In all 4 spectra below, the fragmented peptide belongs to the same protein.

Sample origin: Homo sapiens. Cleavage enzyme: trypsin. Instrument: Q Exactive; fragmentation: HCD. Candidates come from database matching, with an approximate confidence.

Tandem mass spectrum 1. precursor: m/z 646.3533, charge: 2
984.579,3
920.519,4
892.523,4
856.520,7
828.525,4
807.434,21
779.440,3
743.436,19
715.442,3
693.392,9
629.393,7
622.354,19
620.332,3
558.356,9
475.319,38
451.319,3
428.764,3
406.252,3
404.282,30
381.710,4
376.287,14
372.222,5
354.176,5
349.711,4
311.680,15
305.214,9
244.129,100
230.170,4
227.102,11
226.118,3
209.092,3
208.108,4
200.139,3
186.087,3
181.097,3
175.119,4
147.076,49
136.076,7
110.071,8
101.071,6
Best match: (+304.21)-VAM(+15.99)ANIQPQ - confident
Explained peaks: 101.071 [imm. Q] | 147.076 [y1] | 186.087 [int. AN] | 226.118 [y2-H2O] | 227.102 [y2-NH3] | 244.129 [y2] | 305.214 [cleaved tag] | 354.176 [y3-H2O] | 376.287 [a1] | 404.282 [b1] | 475.319 [b2] | 558.356 [b3-CH4SO] | 622.354 [b3] | 629.393 [b4-CH4SO] | 693.392 [b4] | 743.436 [b5-CH4SO] | 779.440 [a5] | 807.434 [b5] | 856.520 [b6-CH4SO] | 892.523 [a6] | 920.519 [b6] | 984.579 [b7-CH4SO]

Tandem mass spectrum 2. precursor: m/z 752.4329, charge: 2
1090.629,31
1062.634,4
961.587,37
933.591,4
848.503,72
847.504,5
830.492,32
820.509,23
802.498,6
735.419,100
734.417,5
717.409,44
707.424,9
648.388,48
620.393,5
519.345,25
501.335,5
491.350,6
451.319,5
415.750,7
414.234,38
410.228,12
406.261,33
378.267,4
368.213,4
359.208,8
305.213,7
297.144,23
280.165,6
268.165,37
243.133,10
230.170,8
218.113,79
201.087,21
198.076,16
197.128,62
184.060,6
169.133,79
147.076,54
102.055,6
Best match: (+304.21)-TIESILEPVAQ - confident
Explained peaks: 102.055 [imm. E] | 147.076 [y1] | 169.133 [int. PV-CO] | 197.128 [int. PV] | 201.087 [y2-NH3] | 218.113 [y2] | 243.133 [int. IE] | 268.165 [int. PVA] | 305.213 [cleaved tag] | 378.267 [a1] | 406.261 [b1] | 414.234 [y4] | 491.350 [a2] | 501.335 [b2-H2O] | 519.345 [b2] | 620.393 [a3] | 648.388 [b3] | 707.424 [a4] | 717.409 [b4-H2O] | 735.419 [b4] | 820.509 [a5] | 830.492 [b5-H2O] | 848.503 [b5] | 933.591 [a6] | 961.587 [b6] | 1062.634 [a7] | 1090.629 [b7]

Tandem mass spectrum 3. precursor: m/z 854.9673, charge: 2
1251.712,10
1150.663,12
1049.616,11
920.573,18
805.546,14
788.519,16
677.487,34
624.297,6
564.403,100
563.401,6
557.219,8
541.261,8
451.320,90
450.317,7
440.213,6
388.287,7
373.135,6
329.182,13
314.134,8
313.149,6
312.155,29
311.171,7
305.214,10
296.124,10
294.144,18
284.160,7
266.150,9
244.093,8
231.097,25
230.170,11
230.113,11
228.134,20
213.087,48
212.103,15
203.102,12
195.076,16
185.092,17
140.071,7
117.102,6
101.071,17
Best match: ETVQTTEDQILK(+304.21) - confident
Explained peaks: 101.071 [imm. Q] | 203.102 [a2] | 212.103 [int. QT-H2O] | 213.087 [b2-H2O] | 228.134 [int. VQ] | 230.113 [int. QT] | 231.097 [b2] | 244.093 [int. DQ] | 305.214 [cleaved tag] | 311.171 [int. TVQ-H2O] | 312.155 [b3-H2O] | 329.182 [int. TVQ] | 373.135 [int. EDQ] | 440.213 [b4-H2O] | 451.320 [y1] | 541.261 [b5-H2O] | 564.403 [y2] | 677.487 [y3] | 788.519 [y4-NH3] | 805.546 [y4] | 920.573 [y5] | 1049.616 [y6] | 1150.663 [y7] | 1251.712 [y8]

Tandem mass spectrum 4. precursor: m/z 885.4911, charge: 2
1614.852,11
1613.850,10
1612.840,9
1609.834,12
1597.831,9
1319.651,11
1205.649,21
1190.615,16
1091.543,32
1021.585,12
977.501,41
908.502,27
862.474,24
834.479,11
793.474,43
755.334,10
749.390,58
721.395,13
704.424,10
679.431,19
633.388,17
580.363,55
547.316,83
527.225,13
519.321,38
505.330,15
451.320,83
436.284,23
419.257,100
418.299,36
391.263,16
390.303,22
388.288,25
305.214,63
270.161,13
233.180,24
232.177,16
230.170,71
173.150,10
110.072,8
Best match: (+304.21)-NQW(+15.99)IDNVEK(+304.21) - probable
Explained peaks: 305.214 [cleaved tag] | 391.263 [a1] | 419.257 [b1] | 451.320 [y1] | 519.321 [a2] | 547.316 [b2] | 580.363 [y2] | 679.431 [y3] | 721.395 [a3] | 749.390 [b3] | 793.474 [y4] | 834.479 [a4] | 862.474 [b4] | 908.502 [y5] | 977.501 [b5] | 1021.585 [y6] | 1091.543 [b6] | 1190.615 [b7] | 1205.649 [y7-H2O] | 1319.651 [b8]

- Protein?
  Vinculin (VCL, P18206).

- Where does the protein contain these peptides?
  TIESILEPVAQ (8-18), ETVQTTEDQILK (60-71), NQWIDNVEK (700-708), VAMANIQPQ (739-747).

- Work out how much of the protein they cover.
  The coverage comes to 41 of 1134 residues, or 4%.